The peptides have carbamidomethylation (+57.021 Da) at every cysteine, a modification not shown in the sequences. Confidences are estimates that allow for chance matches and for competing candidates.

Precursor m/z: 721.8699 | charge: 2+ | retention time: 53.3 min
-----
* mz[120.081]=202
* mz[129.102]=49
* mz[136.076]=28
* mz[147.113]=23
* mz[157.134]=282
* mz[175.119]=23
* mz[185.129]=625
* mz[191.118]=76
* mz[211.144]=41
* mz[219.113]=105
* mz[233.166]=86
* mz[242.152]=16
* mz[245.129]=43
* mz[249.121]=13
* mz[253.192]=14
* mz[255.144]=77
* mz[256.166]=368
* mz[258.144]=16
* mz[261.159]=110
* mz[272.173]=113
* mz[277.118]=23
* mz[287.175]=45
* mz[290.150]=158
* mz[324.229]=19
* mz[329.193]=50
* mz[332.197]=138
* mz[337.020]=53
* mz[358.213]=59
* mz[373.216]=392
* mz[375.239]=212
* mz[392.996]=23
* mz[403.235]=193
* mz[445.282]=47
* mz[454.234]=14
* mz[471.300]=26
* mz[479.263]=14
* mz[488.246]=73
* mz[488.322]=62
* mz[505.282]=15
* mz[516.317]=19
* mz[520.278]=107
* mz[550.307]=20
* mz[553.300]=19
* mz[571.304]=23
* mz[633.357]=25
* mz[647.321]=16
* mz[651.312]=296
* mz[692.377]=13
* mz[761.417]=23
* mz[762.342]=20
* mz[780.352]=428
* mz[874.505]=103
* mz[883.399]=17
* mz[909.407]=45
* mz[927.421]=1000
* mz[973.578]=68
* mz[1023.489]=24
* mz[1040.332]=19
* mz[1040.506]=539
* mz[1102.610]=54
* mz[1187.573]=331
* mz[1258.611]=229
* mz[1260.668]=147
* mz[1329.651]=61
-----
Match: LAAFLFEYDTPR (very high)
Precursor mass error: +0.7 ppm | Observed mass: 1441.725 Da
Labelled peaks:
immonium F 120.08
immonium Y 136.08
a2 157.13
y1 175.12
b2 185.13
internal AF-CO 191.12
internal AF 219.11
internal FL-CO 233.17
internal FE-CO 249.12
y2-NH3 255.14
b3 256.17
internal FL 261.16
y2 272.17
internal FE 277.12
internal AAF 290.15
internal AFL 332.20
y3 373.22
a4 375.24
b4 403.24
internal AFLF 479.26
y4 488.25
a5 488.32
b5 516.32
y5 651.31
y6-H2O 762.34
y6 780.35
y7-H2O 909.41
y7 927.42
y8 1040.51
y9 1187.57
y10 1258.61
y11 1329.65

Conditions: The sample analysed here came from Homo sapiens. Which fragmentation method? HCD.